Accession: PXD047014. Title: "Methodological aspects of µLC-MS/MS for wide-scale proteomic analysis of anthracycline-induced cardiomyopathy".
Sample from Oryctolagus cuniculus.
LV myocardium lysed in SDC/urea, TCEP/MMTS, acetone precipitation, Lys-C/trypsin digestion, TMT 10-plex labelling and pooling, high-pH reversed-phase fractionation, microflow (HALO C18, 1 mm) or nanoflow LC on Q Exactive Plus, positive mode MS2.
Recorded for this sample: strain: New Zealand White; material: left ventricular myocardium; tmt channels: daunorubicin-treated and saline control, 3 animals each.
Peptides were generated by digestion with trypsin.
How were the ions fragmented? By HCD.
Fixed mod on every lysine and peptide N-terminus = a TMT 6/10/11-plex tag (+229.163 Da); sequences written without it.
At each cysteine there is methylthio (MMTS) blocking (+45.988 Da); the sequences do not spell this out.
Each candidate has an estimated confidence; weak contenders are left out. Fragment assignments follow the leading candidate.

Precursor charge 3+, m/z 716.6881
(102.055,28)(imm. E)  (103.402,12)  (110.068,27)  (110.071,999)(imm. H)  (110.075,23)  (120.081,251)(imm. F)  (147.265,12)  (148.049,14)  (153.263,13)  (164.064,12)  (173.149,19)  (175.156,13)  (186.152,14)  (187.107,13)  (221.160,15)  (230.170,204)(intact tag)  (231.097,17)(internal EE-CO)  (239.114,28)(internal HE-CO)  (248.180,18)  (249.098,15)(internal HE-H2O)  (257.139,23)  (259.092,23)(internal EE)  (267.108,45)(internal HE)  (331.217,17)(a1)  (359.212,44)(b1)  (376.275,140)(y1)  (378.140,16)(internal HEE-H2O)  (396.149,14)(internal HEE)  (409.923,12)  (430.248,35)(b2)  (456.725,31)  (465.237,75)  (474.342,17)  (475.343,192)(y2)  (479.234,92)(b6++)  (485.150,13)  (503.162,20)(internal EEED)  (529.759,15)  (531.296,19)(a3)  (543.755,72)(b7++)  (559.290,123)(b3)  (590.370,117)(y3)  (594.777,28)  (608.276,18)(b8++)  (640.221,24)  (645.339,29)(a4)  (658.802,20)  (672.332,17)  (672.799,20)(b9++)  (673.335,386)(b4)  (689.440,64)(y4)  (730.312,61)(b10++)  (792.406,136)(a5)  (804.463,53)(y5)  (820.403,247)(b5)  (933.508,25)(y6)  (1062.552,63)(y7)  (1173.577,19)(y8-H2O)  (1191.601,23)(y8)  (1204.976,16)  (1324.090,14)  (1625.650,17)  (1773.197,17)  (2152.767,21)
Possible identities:
1. EAENFHEEEDVDVK	very strong, 99%
Elemental formula: C87[13C]8H144N20[15N]2O34; Calculated mass: 2147.0424 Da; Matched intensity: 87%; Bond coverage: 13 of 13; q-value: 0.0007; Protein's organism: Oryctolagus cuniculus; Residues whose order the peaks leave open: none